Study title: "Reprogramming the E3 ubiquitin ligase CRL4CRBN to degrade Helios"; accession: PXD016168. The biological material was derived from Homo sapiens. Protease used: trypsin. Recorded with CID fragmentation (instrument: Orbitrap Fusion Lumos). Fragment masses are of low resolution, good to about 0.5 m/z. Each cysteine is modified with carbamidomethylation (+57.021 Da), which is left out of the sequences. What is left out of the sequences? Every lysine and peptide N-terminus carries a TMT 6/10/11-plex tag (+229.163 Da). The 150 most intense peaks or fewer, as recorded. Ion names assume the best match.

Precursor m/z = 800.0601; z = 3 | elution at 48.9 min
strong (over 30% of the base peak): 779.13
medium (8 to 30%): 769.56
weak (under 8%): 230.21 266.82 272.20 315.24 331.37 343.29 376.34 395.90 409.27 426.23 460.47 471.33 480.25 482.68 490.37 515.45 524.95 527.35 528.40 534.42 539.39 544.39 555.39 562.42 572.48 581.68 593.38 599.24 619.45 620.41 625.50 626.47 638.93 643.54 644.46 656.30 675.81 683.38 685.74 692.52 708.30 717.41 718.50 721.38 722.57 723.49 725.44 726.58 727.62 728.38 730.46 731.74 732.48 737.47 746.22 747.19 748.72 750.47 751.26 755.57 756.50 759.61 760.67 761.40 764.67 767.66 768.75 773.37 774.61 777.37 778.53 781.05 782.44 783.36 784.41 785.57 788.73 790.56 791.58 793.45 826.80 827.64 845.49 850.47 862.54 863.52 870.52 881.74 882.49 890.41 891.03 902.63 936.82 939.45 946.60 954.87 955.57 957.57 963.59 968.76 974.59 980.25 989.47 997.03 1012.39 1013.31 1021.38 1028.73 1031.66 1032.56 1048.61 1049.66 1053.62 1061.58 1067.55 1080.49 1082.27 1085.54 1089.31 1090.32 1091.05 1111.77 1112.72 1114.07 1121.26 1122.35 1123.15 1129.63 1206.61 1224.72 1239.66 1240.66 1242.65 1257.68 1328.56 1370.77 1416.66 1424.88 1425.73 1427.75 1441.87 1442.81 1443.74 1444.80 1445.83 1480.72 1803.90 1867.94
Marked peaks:
768.75	y(10)++
1028.73	y(14)++
862.54	b(5)
773.37	y(4)-NH3
845.49	b(5)-NH3
863.52	b(5) isotope
Candidate: LM(ox)EQDTCNLEEEERK - 90%
PTMs: oxidation on M2 | Precursor mass error: +1.1 ppm | Bonds covered: 2 of 14 | From protein: Structural maintenance of chromosomes protein 5 (SMC5, Q8IY18) | Protein positions: 720-734 | Species: Homo sapiens | Neutral mass: 2397.158 Da